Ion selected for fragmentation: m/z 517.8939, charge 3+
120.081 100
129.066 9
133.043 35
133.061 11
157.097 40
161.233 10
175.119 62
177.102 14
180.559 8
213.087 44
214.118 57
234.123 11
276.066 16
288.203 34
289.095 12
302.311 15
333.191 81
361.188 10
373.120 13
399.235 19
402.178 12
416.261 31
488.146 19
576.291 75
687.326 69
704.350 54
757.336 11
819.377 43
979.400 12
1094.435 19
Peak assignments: imm. F = 120.081 | a4 = 333.191 | y4 = 576.291 | y5-NH3 = 687.326 | y1 = 175.119 | b3 = 214.118 | y5 = 704.350 | internal PD = 213.087 | y6 = 819.377 | b2 = 157.097 | imm. C(cam) = 133.043 | y2 = 288.203 | y3 = 416.261 | internal PDC[Carbamidomethyl]D = 488.146 | y8 = 1094.435 | y3-NH3 = 399.235 | internal DC[Carbamidomethyl] = 276.066 | internal PDC[Carbamidomethyl] = 373.120 | y7 = 979.400 | internal QC[Carbamidomethyl] = 289.095 | internal C[Carbamidomethyl]QL = 402.178 | b4 = 361.188
Possible identities:
1. VGGFPDC[Carbamidomethyl]DQC[Carbamidomethyl]QLR, probability 99%
Formula: C63H98N20O22S2; Theoretical neutral mass: 1550.6606 Da; Precursor error: -0.5 ppm; Bonds covered: 11 of 12; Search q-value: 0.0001; Taxon: Mus musculus

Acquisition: The specimen is from Mus musculus. Digested with trypsin. Which instrument and fragmentation? Q Exactive and HCD.